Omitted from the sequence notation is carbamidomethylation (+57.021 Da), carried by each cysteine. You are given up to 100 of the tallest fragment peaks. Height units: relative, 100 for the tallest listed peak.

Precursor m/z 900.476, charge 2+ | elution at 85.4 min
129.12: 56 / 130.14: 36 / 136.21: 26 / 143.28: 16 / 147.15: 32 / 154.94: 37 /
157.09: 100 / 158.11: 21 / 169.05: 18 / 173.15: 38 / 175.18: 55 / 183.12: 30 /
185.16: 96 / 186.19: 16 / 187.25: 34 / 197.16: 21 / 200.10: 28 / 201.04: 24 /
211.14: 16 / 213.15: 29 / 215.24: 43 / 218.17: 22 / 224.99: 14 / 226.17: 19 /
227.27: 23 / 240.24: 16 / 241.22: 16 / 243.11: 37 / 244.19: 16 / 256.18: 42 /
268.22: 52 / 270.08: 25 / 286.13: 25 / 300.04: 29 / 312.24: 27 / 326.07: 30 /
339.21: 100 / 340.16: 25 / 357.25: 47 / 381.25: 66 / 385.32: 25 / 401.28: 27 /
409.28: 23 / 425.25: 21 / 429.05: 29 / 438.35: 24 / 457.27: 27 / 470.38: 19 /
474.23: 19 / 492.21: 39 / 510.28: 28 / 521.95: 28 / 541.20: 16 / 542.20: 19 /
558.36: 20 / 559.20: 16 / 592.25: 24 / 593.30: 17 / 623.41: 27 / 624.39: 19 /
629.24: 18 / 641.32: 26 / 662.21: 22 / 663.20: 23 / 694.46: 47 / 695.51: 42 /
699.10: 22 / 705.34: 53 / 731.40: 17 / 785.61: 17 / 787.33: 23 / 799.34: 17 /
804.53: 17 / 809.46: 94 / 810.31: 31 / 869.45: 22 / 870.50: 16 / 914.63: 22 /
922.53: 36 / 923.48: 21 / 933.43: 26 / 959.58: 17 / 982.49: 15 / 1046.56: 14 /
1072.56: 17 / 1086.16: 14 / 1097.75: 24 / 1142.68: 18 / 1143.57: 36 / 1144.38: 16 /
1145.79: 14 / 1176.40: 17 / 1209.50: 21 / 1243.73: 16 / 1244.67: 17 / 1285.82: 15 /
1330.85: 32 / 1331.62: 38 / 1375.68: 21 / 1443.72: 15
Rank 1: AIATLSTGYLN[Deamidated]ALEYAK
Probability: 98%
Mods: deamidation on N11 | Molecular formula: C82H130N18O27 | Explained intensity: 35% | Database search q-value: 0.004 | Protein: Broad-specificity linear acyl-CoA dehydrogenase FadE5 (fadE5, Q3L887) | Protein positions: 308-324 | Organism: Mycolicibacterium smegmatis | Observed mass: 1798.937 Da | Residues the ladder does not order: A1-I2, G8-Y9
Fragment annotation:
129.12 y1-H2O
136.21 imm(Y)
147.15 y1
157.09 a2
185.16 b2
200.10 y2-H2O
218.17 y2
256.18 b3
339.21 b4-H2O
357.25 b4
381.25 y3
470.38 b5
510.28 y4
623.41 y5
694.46 y6
809.46 y7
810.31 y7 iso1
922.53 y8
923.48 y8 iso1
1142.68 y10
1243.73 y11
1330.85 y12
1443.72 y13

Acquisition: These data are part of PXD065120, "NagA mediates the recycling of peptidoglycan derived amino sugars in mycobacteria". Material from Mycolicibacterium smegmatis was analysed. Experimental condition: material: whole cells; medium: Middlebrook 7H9; time: mid-exponential phase (OD600 0.8); genotype: wild type. Proteins were subjected to digestion with trypsin. The data come from Orbitrap Fusion. Fragment masses are of low resolution, good to about 0.5 m/z.